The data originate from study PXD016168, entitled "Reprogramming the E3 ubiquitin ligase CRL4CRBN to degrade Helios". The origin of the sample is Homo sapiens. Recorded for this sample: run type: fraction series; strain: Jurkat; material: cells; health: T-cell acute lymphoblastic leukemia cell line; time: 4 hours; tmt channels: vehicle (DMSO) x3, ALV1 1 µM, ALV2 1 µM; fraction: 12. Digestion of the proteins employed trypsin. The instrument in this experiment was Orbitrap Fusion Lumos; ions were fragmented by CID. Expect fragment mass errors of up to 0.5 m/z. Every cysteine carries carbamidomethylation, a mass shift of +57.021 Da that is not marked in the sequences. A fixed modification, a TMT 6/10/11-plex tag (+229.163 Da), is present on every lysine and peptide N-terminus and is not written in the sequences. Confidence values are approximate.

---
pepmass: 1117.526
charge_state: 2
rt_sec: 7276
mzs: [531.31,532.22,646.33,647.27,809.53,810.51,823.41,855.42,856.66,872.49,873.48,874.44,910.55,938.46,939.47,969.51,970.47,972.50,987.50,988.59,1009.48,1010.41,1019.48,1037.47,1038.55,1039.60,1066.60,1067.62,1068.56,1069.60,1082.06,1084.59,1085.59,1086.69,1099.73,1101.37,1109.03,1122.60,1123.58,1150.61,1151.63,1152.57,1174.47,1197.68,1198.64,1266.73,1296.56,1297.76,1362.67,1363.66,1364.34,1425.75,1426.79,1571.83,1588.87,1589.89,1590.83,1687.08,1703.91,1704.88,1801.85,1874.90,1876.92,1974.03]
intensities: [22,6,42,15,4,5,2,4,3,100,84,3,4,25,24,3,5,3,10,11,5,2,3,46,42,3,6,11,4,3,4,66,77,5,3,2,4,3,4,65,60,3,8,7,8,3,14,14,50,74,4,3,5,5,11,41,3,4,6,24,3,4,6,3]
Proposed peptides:
- EGDDYEVIPN(+0.98)SNFYVSR	98%
PTMs: deamidation on N10 | Formula: C96[13C]4H145N22[15N]O35 | Calculated mass: 2233.0378 Da | Explained intensity: 51% | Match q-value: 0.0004 | From protein: Structural maintenance of chromosomes protein 4 (SMC4, Q9NTJ3) | Observed mass: 2233.037 Da | Residues whose order the peaks leave open: E1-D3, S11-R17
Peak labels:
ion	m/z
b3	531.31
b3 M+1	532.22
b4	646.33
b4 M+1	647.27
b5	809.53
y7-NH3	855.42
y7	872.49
b6	938.46
y8-H2O	969.51
y8-NH3	970.47
y8	987.50
a7	1009.48
b7-H2O	1019.48
b7	1037.47
y9-H2O	1066.60
y9-NH3	1067.62
y9-NH3 M+1	1068.56
y9	1084.59
a8	1122.60
b8	1150.61
y10	1197.68
y11	1296.56
y11 M+1	1297.76
b10	1362.67
y12	1425.75
y13-NH3	1571.83
y13	1588.87
y14	1703.91
y15-NH3	1801.85